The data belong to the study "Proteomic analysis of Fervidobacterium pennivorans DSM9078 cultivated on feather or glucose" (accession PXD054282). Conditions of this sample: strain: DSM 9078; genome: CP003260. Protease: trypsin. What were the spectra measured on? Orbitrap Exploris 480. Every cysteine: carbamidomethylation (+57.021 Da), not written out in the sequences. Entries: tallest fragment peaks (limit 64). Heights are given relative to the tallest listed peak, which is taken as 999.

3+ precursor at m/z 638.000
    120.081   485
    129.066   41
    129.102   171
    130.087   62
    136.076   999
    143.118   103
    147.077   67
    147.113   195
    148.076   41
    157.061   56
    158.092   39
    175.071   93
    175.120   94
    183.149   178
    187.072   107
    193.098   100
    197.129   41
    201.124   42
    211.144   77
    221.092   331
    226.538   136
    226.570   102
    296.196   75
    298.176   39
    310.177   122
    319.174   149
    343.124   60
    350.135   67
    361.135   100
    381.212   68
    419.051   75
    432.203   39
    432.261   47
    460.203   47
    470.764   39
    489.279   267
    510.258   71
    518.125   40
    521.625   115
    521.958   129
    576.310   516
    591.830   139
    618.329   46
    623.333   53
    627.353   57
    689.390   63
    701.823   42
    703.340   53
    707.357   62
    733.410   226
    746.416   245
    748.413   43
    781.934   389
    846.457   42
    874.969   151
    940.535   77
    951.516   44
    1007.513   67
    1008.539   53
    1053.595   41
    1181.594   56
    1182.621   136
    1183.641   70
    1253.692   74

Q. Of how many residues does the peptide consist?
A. Residues: 16.

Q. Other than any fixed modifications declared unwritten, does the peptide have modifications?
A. No, none.

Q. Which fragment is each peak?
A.
m/z 120.081: imm. F
m/z 129.102: y1-18
m/z 130.087: y1-17
m/z 136.076: imm. Y
m/z 147.077: y2-17^2+
m/z 147.113: y1
m/z 187.072: int GE
m/z 193.098: a2
m/z 221.092: b2
m/z 310.177: y2
m/z 350.135: b3
m/z 381.212: y3
m/z 510.258: y4
m/z 521.625: y13^3+
m/z 521.958: y13^3+ iso1
m/z 623.333: y5
m/z 733.410: y12^2+
m/z 781.934: y13^2+
m/z 846.457: y14^2+
m/z 874.969: y15^2+

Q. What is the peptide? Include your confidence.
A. YGEPPTRVEFLIEAYK
How sure: 99%